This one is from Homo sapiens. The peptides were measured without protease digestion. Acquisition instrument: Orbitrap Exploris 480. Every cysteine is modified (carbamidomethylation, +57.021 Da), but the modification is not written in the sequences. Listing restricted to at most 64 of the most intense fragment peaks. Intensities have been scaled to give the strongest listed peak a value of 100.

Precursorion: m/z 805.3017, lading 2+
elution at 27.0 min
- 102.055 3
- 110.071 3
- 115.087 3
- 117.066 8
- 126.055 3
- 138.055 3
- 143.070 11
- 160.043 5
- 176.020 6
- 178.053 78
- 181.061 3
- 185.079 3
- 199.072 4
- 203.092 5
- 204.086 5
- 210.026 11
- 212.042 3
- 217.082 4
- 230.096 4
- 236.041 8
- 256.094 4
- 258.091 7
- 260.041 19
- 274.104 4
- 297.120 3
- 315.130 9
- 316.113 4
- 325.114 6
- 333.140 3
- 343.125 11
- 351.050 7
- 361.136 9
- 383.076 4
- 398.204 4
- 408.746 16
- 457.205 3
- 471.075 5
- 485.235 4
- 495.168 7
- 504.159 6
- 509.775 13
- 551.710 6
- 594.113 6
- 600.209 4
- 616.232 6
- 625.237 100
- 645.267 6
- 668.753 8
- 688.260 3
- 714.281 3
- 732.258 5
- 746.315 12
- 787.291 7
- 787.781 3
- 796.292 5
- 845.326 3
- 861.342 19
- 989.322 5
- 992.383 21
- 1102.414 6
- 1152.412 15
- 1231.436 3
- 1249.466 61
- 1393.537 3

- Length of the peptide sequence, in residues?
  A total of 14 residues.

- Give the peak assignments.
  {"y3 +HLE": 398.20, "y4 +S": 485.24, "y5 +C": 645.27, "y6 +T": 746.32, "y7 +D": 861.34, "y8 +M": 992.38, "y9 +C": 1152.41, "y10 +P": 1249.47, "y10++": 625.24, "y11++ +S": 668.75, "b2 +ES": 217.08, "b3 +G": 274.10, "b4 +S": 361.14, "y10-H2O++": 616.23, "y12-H2O++": 688.26, "b2-H2O": 199.07, "b3-H2O": 256.09, "b4-H2O": 343.13, "b6-H2O": 600.21, "a1": 102.06, "a4": 333.14, "precursor-H2O++": 796.29, "int(PC-CO)": 230.10, "int(PC)": 258.09, "int(PCMD)": 504.16, "H immonium": 110.07}

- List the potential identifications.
  ESGSPCMDTCSHLE
Assignment confidence: 0.99
Alternative assignments: n/a

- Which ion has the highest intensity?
  The peak at m/z 625.237 is the ion y10++, which here means the last 10 residues (PCMDTCSHLE), charge 2+.